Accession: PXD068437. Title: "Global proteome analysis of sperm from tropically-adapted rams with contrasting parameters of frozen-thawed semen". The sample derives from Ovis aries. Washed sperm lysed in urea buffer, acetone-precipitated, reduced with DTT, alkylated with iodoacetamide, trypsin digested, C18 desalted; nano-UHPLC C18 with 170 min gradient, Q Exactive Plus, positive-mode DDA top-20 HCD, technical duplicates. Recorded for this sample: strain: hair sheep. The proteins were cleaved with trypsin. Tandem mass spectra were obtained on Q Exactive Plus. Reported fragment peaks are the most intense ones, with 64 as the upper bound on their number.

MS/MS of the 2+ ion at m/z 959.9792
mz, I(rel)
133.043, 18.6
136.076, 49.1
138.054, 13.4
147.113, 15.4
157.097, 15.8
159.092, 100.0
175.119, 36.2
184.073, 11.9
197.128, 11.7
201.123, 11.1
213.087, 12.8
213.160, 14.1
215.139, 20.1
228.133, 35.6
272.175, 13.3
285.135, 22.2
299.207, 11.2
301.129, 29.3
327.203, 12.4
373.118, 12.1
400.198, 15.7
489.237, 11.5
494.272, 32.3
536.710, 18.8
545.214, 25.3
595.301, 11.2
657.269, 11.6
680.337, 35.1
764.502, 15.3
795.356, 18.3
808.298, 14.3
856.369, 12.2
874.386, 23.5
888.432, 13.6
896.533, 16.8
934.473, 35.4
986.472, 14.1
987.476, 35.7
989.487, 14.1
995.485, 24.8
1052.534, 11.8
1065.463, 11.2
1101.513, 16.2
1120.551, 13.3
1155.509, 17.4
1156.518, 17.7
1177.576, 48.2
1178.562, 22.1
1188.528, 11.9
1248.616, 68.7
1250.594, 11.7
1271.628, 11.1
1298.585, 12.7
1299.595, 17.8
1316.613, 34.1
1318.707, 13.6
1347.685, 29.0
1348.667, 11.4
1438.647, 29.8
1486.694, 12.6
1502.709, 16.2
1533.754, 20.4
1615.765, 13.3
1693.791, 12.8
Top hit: YHVC[+57.0215]GGSLLNSQWLLTA (confidence 99%)
Modified residues: carbamidomethylation on C4
Theoretical neutral mass: 1917.9407 Da
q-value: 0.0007
Residues whose order the peaks leave open: Y1-H2, C4-L8, S11-Q12, W13-L14, L15-A17
Fragment ions: {"159.09": "W immonium", "136.08": "Y immonium", "987.48": "b9", "1316.61": "b12", "301.13": "b2", "874.39": "b8", "133.04": "C(cam) immonium", "1299.60": "b12-NH3", "1101.51": "b10", "400.20": "b3", "1615.77": "b14", "1298.59": "b12-H2O", "856.37": "b8-H2O"}